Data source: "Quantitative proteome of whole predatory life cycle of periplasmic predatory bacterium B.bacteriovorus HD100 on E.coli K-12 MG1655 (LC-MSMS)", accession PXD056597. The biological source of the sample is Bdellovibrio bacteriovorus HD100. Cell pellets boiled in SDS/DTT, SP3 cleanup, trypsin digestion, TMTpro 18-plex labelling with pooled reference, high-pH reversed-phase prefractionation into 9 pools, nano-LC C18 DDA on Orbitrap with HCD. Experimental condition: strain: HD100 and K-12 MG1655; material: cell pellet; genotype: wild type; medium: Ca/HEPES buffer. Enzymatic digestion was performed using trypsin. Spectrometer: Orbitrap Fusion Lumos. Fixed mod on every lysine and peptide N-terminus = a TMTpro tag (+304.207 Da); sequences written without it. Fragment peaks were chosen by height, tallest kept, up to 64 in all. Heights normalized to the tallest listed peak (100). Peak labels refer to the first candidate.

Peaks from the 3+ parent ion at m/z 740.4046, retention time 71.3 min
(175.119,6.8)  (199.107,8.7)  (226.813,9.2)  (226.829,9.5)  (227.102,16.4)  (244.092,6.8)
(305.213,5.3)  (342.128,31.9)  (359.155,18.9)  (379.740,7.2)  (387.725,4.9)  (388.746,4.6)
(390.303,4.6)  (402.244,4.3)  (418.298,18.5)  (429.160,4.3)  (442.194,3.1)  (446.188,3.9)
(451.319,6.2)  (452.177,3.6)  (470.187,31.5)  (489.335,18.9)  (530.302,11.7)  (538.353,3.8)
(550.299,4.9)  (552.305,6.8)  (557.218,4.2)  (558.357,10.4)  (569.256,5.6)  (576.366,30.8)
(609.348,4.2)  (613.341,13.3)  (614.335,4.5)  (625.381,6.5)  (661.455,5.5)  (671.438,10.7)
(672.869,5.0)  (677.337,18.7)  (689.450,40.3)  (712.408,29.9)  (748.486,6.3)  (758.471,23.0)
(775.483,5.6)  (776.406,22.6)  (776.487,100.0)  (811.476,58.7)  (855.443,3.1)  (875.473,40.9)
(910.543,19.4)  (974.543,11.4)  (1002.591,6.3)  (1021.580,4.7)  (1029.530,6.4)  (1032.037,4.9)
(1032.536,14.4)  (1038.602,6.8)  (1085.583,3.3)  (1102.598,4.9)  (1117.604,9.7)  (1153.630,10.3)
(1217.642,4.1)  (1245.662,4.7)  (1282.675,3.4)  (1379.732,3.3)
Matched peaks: 175.119 = y1, 402.244 = y3, 530.302 = y4, 677.337 = y5, 776.406 = y6, 875.473 = y7, 974.543 = y8, 1102.598 = y9, 418.298 = b1, 489.335 = b2, 576.366 = b3, 689.450 = b4, 776.487 = b5, 1117.604 = b8, 1245.662 = b9, 613.341 = y5-64, 712.408 = y6-64, 811.476 = y7-64, 910.543 = y8-64, 1038.602 = y9-64, 1085.583 = y9-17, 1153.630 = y10-64, 1282.675 = y11-64, 1379.732 = y12-64, 558.357 = b3-18, 671.438 = b4-18, 758.471 = b5-18, 390.303 = a1, 661.455 = a4, 748.486 = a5, 199.107 = int. PE-28, 227.102 = int. PE, 244.092 = int. DQ, 342.128 = int. PED, 429.160 = int. SPED, 470.187 = int. PEDQ, 569.256 = int. PEDQV, 305.213 = tag ion
Sequences that fit:
1. IASLSPEDQVVVM[Oxidation]QNLR (confidence 0.99)
Modifications: oxidation on M13
Molecular formula: C89[13C]7H164N24[15N]2O31S
Error: -1.5 ppm
Cleavages seen: 13 of 16
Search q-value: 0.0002
Source protein: Iron-containing redox enzyme family protein (Bd2464, Q6MKD5)
Position in protein: 174-190
Taxon: Bdellovibrio bacteriovorus
Observed mass: 2218.192 Da
Stretches of unproven order: P6-D8, N15-L16